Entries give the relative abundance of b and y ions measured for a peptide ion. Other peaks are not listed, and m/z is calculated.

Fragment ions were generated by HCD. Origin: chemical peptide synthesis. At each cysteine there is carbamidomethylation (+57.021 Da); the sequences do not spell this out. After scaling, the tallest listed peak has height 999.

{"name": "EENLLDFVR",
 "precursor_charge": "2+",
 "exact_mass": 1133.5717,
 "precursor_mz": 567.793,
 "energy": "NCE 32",
 "peakList": [[175.119,140,"y1+"],[259.092,140,"b2+"],[274.187,80,"y2+"],[373.135,100,"b3+"],[421.256,370,"y3+"],[536.283,899,"y4+"],[649.367,999,"y5+"],[762.451,240,"y6+"],[876.494,390,"y7+"]]}

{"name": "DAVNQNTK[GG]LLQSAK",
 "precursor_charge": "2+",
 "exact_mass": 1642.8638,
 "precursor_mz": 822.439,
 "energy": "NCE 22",
 "peakList": [[147.113,120,"y1+"],[187.071,120,"b2+"],[218.150,110,"y2+"],[286.140,160,"b3+"],[305.182,350,"y3+"],[433.241,270,"y4+"],[528.241,130,"b5+"],[546.325,270,"y5+"],[622.852,130,"y10++"],[659.409,270,"y6+"],[679.873,999,"y11++"],[729.407,460,"y12++"],[743.332,90,"b7+"],[764.926,180,"y13++"],[901.547,140,"y7+"],[1002.594,170,"y8+"],[1098.554,120,"b9+"],[1116.637,310,"y9+"],[1211.638,190,"b10+"],[1244.696,260,"y10+"],[1339.696,180,"b11+"],[1358.739,220,"y11+"]]}

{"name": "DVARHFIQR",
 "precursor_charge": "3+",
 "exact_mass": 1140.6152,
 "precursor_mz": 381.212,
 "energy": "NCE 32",
 "peakList": [[175.119,280,"y1+"],[215.103,50,"b2+"],[290.154,40,"b5++"],[303.178,290,"y2+"],[350.698,140,"y5++"],[416.262,420,"y3+"],[420.230,70,"b7++"],[428.749,100,"y6++"],[442.241,200,"b4+"],[464.267,999,"y7++"],[513.801,100,"y8++"],[563.330,390,"y4+"],[579.300,190,"b5+"],[700.389,190,"y5+"],[726.368,30,"b6+"]]}

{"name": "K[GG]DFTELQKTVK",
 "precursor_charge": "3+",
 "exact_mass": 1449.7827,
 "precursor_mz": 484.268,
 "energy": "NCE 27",
 "peakList": [[147.113,539,"y1+"],[246.181,90,"y2+"],[302.195,110,"y5++"],[347.229,180,"y3+"],[358.172,90,"b2+"],[358.737,460,"y6++"],[423.258,70,"y7++"],[473.782,210,"y8++"],[475.324,310,"y4+"],[505.241,130,"b3+"],[547.316,699,"y9++"],[603.382,470,"y5+"],[604.830,999,"y10++"],[606.288,130,"b4+"],[652.846,110,"b10++"],[716.466,420,"y6+"],[735.331,390,"b5+"],[845.509,330,"y7+"],[848.415,110,"b6+"],[946.557,200,"y8+"],[1093.625,120,"y9+"],[1208.652,80,"y10+"]]}

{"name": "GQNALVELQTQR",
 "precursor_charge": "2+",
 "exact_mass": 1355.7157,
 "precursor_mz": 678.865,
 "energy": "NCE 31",
 "peakList": [[175.119,120,"y1+"],[186.087,350,"b2+"],[300.130,190,"b3+"],[303.178,40,"y2+"],[371.167,210,"b4+"],[404.225,110,"y3+"],[484.251,90,"b5+"],[532.284,180,"y4+"],[583.320,40,"b6+"],[645.368,270,"y5+"],[650.354,30,"y11++"],[712.362,20,"b7+"],[774.410,769,"y6+"],[873.479,999,"y7+"],[986.563,609,"y8+"],[1057.600,190,"y9+"],[1171.643,250,"y10+"]]}

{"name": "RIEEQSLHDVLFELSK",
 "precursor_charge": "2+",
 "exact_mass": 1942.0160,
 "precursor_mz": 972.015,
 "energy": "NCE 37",
 "peakList": [[147.113,40,"y1+"],[234.145,100,"y2+"],[347.229,60,"y3+"],[399.235,40,"b3+"],[476.271,30,"y4+"],[497.259,100,"b8++"],[528.278,40,"b4+"],[554.773,999,"b9++"],[604.307,410,"b10++"],[623.340,50,"y5+"],[656.336,30,"b5+"],[660.849,170,"b11++"],[734.383,30,"b12++"],[736.424,20,"y6+"],[743.368,40,"b6+"],[798.904,40,"b13++"],[835.492,10,"y7+"],[856.452,150,"b7+"],[993.511,40,"b8+"],[1108.538,160,"b9+"],[1207.607,30,"b10+"],[1320.691,30,"b11+"],[1467.759,20,"b12+"],[1596.802,30,"b13+"]]}

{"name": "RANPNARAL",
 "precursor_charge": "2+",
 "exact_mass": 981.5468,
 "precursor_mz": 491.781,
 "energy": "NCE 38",
 "peakList": [[132.102,280,"y1+"],[203.139,290,"y2+"],[228.146,200,"b2+"],[277.146,120,"b5++"],[342.188,749,"b3+"],[390.715,569,"b7++"],[426.233,140,"b8++"],[430.277,400,"y4+"],[553.284,500,"b5+"],[624.321,599,"b6+"],[641.373,999,"y6+"],[755.416,579,"y7+"],[826.453,629,"y8+"]]}

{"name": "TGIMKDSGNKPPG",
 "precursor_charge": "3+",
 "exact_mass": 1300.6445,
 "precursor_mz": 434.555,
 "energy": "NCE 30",
 "peakList": [[159.076,190,"b2+"],[173.092,260,"y2+"],[270.145,999,"y3+"],[272.160,60,"b3+"],[398.240,50,"y4+"],[450.233,250,"y9++"],[512.283,20,"y5+"],[515.753,360,"y10++"],[516.761,50,"b10++"],[569.304,40,"y6+"],[572.295,110,"y11++"],[600.806,210,"y12++"],[656.336,60,"y7+"],[771.363,120,"y8+"],[899.458,50,"y9+"],[1030.499,10,"y10+"]]}

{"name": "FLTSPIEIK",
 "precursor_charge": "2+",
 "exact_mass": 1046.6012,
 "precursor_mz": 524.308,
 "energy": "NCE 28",
 "peakList": [[147.113,80,"y1+"],[260.197,70,"y2+"],[261.160,400,"b2+"],[300.192,20,"y5++"],[362.207,70,"b3+"],[389.239,30,"y3+"],[394.232,20,"y7++"],[502.324,20,"y4+"],[599.376,190,"y5+"],[686.408,210,"y6+"],[787.456,999,"y7+"],[900.540,70,"y8+"]]}

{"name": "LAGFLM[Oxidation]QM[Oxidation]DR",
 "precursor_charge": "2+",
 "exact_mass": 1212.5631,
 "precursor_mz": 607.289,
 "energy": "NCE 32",
 "peakList": [[175.119,240,"y1+"],[185.128,689,"b2+"],[242.150,569,"b3+"],[290.146,120,"y2+"],[356.641,140,"y5++"],[389.218,220,"b4+"],[413.183,509,"y6++"],[437.181,190,"y3+"],[486.717,200,"y7++"],[515.228,170,"y8++"],[550.747,180,"y9++"],[565.240,599,"y4+"],[712.275,999,"y5+"],[825.359,739,"y6+"],[1029.449,529,"y8+"],[1100.486,170,"y9+"]]}

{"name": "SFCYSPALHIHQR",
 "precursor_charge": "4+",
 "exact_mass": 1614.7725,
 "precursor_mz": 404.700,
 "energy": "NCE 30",
 "peakList": [[175.119,180,"y1+"],[220.622,60,"y3++"],[235.108,240,"b2+"],[277.164,40,"y4++"],[303.178,190,"y2+"],[324.523,270,"y8+++"],[345.693,639,"y5++"],[353.533,10,"y9+++"],[395.138,400,"b3+"],[402.235,410,"y6++"],[437.754,440,"y7++"],[440.236,749,"y3+"],[486.280,999,"y8++"],[529.796,210,"y9++"],[553.320,739,"y4+"],[558.202,60,"b4+"],[611.328,40,"y10++"],[690.379,619,"y5+"],[803.464,220,"y6+"],[874.501,120,"y7+"],[971.553,30,"y8+"]]}

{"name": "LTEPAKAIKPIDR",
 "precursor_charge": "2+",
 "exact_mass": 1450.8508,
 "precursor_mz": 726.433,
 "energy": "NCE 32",
 "peakList": [[175.119,320,"y1+"],[215.139,70,"b2+"],[344.182,40,"b3+"],[470.801,120,"y8++"],[500.283,290,"y4+"],[506.319,60,"y9++"],[554.846,999,"y10++"],[619.367,110,"y11++"],[628.378,250,"y5+"],[669.891,150,"y12++"],[711.404,80,"b7+"],[741.462,270,"y6+"],[812.499,460,"y7+"],[824.488,50,"b8+"],[940.594,120,"y8+"],[952.583,30,"b9+"],[1011.631,120,"y9+"],[1108.684,380,"y10+"],[1237.726,70,"y11+"],[1277.746,50,"b12+"]]}

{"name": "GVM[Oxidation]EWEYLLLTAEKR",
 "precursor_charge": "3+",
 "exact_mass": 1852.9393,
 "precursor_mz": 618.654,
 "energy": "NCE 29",
 "peakList": [[157.097,490,"b2+"],[175.119,120,"y1+"],[252.150,30,"y4++"],[302.674,140,"y5++"],[303.214,270,"y2+"],[304.133,410,"b3+"],[359.216,150,"y6++"],[415.758,130,"y7++"],[432.257,100,"y3+"],[433.175,80,"b4+"],[472.300,90,"y8++"],[503.294,290,"y4+"],[553.832,230,"y9++"],[604.341,809,"y5+"],[618.353,430,"y10++"],[619.254,20,"b5+"],[711.393,709,"y11++"],[717.425,679,"y6+"],[748.297,50,"b6+"],[775.914,619,"y12++"],[830.509,460,"y7+"],[840.421,50,"b14++"],[849.432,999,"y13++"],[911.360,60,"b7+"],[943.594,220,"y8+"],[1024.444,50,"b8+"],[1106.657,180,"y9+"],[1137.529,20,"b9+"],[1235.699,110,"y10+"],[1421.779,40,"y11+"]]}